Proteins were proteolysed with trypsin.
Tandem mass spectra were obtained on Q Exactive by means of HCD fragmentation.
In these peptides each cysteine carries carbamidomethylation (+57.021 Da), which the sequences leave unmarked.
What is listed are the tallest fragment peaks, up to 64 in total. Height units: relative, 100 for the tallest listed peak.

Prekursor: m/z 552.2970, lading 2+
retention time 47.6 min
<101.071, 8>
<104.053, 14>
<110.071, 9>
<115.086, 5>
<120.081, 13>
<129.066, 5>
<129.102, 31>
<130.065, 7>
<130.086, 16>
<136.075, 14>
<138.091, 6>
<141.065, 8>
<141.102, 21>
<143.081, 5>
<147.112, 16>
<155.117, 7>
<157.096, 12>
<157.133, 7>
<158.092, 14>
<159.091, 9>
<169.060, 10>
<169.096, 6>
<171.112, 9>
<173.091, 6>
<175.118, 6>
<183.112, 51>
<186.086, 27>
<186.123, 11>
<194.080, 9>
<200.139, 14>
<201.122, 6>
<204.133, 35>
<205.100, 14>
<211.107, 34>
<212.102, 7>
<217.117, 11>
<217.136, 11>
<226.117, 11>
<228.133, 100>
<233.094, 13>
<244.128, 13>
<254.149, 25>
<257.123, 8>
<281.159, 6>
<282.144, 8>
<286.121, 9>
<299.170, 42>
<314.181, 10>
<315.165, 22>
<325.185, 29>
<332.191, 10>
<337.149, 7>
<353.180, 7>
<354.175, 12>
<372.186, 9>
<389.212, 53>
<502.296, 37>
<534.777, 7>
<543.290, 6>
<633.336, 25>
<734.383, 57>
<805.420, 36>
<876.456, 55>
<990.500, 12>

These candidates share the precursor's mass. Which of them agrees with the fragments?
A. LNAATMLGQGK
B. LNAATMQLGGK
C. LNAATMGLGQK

Answer: A

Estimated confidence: 99%
Peak labels: 101.071 [imm. Q], 104.053 [imm. M], 115.086 [int(AA-CO)], 129.102 [y1-H2O], 130.086 [y1-NH3], 143.081 [int(AA)], 147.112 [y1], 158.092 [int(NA-CO)], 171.112 [int(LG)], 173.091 [int(AT)], 186.086 [int(NA)], 186.123 [y2-H2O], 200.139 [a2], 204.133 [y2], 205.100 [int(TM-CO)], 211.107 [b2-NH3], 226.117 [int(AAT-H2O)], 228.133 [b2], 233.094 [int(TM)], 244.128 [int(AAT)], 257.123 [int(NAA)], 281.159 [b3-H2O], 282.144 [b3-NH3], 299.170 [b3], 314.181 [y3-H2O], 315.165 [y3-NH3], 332.191 [y3], 353.180 [b4-NH3], 372.186 [y4-NH3], 389.212 [y4], 502.296 [y5], 543.290 [parent-H2O(2+)], 633.336 [y6], 734.383 [y7], 805.420 [y8], 876.456 [y9], 990.500 [y10]